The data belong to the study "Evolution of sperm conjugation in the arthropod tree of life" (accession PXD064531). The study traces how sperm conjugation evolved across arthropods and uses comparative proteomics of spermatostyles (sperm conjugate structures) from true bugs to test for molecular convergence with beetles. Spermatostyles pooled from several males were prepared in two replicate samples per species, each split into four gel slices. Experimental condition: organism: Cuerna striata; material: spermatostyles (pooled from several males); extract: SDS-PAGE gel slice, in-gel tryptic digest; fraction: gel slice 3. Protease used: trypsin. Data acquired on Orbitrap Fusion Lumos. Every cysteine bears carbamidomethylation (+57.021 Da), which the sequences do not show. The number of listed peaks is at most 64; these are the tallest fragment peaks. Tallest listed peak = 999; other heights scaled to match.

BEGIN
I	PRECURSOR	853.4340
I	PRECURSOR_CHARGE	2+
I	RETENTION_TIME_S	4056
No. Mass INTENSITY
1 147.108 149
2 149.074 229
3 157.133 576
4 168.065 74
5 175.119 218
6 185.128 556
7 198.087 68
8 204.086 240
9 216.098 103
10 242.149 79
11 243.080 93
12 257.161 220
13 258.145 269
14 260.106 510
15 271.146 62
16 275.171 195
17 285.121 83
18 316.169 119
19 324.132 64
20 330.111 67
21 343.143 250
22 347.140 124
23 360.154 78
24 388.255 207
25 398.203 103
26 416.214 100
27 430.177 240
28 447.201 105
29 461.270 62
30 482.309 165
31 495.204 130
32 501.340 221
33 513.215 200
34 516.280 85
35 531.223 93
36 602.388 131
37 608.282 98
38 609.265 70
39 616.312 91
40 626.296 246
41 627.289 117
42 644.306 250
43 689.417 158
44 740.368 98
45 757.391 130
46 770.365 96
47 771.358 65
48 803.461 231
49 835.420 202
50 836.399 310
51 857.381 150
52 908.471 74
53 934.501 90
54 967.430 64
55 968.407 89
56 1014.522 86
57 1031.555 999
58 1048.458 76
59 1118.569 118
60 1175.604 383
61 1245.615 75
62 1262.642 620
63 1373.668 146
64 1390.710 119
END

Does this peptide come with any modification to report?
None to report.

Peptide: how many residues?
Residues: 16.

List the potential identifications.
AIMQSGSPMNSTLIQK (confidence 99%)

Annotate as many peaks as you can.
a(2)	157.133
b(2)	185.128
QS-H2O internal	198.087
QS internal	216.098
IQ internal	242.149
y(2)-H2O	257.161
y(2)-NH3	258.145
MQ internal	260.106
y(2)	275.171
b(3)	316.169
PMN internal	343.143
MQS internal	347.140
y(3)	388.255
NSTL internal	416.214
SPMN internal	430.177
y(4)	501.340
y(9)^2	516.280
PMNST internal	531.223
y(5)	602.388
PMNSTL internal	644.306
y(6)	689.417
y(7)	803.461
y(8)	934.501
y(9)-NH3	1014.522
y(9)	1031.555
y(11)	1175.604
y(12)-NH3	1245.615
y(12)	1262.642
y(13)-NH3	1373.668
y(13)	1390.710

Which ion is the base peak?
What appears at m/z 1031.555 is y(9), namely the last 9 residues (PMNSTLIQK), charge 1+.

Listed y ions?
y2, y3, y4, y5, y6, y7, y8, y9, y11, y12 and y13.